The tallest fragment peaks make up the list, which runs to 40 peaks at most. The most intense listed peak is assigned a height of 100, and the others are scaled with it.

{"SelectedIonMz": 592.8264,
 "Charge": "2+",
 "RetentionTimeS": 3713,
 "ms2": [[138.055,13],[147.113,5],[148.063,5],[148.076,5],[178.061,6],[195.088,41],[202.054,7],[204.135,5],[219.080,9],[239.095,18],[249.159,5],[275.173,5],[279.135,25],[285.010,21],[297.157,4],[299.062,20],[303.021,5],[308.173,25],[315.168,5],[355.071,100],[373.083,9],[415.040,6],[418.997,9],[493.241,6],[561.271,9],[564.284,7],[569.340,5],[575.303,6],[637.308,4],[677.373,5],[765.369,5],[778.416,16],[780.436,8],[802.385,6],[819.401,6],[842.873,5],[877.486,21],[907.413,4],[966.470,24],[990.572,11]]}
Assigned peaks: y_1 +K 147.113, y_2 +G 204.135, y_3 +A 275.173, y_5 +SM 493.241, y_6 +A 564.284, y_7 +I 677.373, y_8 +T 778.416, y_9 +V 877.486, y_10 +I 990.572, b_2 +GH 195.088, b_3 +I 308.173
Rank 1: GHIVTIASMAGK (confidence 0.80); GHLVTIASMAGK (confidence 0.20)
The I/L forms fit the peaks equally well.
Observed mass: 1183.638 Da

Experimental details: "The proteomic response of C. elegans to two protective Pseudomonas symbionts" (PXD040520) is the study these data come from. Organism of origin: Caenorhabditis elegans. Experimental condition: material: whole body; genotype: wild type; treatment: Escherichia coli OP50 (control); time: 12 h post L4 (young adult); medium: peptone-free medium plates. The proteins were cleaved with trypsin. The spectra come from Orbitrap Fusion Lumos, and fragmentation was by HCD.